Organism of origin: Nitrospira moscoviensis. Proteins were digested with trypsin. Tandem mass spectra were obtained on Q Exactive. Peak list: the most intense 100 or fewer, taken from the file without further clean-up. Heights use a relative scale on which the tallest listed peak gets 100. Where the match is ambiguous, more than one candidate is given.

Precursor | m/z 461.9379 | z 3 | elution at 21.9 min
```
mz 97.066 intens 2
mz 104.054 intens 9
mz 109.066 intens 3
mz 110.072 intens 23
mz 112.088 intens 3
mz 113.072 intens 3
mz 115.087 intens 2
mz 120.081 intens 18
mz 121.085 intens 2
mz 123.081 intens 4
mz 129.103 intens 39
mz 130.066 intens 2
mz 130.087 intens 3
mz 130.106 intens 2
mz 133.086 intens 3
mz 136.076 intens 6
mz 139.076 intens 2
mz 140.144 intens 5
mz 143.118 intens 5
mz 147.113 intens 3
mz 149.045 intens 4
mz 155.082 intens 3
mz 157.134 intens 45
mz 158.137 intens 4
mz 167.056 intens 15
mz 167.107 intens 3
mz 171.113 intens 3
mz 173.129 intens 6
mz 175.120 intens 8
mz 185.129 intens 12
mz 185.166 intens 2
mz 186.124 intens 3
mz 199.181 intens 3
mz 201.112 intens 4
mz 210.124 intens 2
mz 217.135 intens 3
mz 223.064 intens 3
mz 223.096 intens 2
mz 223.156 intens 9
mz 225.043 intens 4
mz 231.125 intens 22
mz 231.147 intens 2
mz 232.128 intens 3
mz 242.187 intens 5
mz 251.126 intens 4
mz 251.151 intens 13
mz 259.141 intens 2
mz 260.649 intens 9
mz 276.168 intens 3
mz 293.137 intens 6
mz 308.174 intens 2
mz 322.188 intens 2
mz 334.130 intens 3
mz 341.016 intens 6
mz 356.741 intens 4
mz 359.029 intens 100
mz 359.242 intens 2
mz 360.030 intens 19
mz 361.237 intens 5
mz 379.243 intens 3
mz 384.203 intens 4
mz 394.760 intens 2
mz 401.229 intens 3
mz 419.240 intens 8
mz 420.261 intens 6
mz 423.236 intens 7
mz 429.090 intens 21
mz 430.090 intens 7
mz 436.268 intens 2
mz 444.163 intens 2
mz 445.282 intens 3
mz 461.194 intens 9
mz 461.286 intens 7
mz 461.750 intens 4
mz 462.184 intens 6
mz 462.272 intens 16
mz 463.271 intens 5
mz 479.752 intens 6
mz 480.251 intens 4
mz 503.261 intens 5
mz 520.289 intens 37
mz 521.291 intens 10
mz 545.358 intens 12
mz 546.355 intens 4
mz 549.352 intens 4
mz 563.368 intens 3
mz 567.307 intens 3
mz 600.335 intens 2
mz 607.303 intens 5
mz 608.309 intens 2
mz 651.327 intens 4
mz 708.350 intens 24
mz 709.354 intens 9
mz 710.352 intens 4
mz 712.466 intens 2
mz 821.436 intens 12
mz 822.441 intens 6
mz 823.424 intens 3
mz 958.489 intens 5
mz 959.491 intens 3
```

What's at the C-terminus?
Threonine, written T.

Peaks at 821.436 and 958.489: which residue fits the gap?
gap=137.053; residue=histidine (H); residue mass=137.059

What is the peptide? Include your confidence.
ALLKHLGMPFRT
ID confidence: 0.99
Also possible: none in contention

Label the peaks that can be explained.
- 104.05: imm M
- 110.07: imm H
- 112.09: imm R-NH3
- 120.08: imm F
- 121.09: imm F iso1
- 157.13: a2
- 158.14: a2 iso1
- 185.13: b2
- 259.14: y2-NH3
- 260.65: y4++
- 276.17: y2
- 308.17: int(HLG)
- 379.24: int(LKH)
- 401.23: int(PFR)
- 423.24: y3
- 436.27: int(KHLG)
- 479.75: y8++
- 480.25: y8++ iso1
- 503.26: y4-NH3
- 520.29: y4
- 521.29: y4 iso1
- 545.36: b5-H2O
- 563.37: b5
- 600.34: y10++
- 651.33: y5
- 708.35: y6
- 709.35: y6 iso1
- 710.35: y6 iso2
- 821.44: y7
- 822.44: y7 iso1
- 958.49: y8
- 959.49: y8 iso1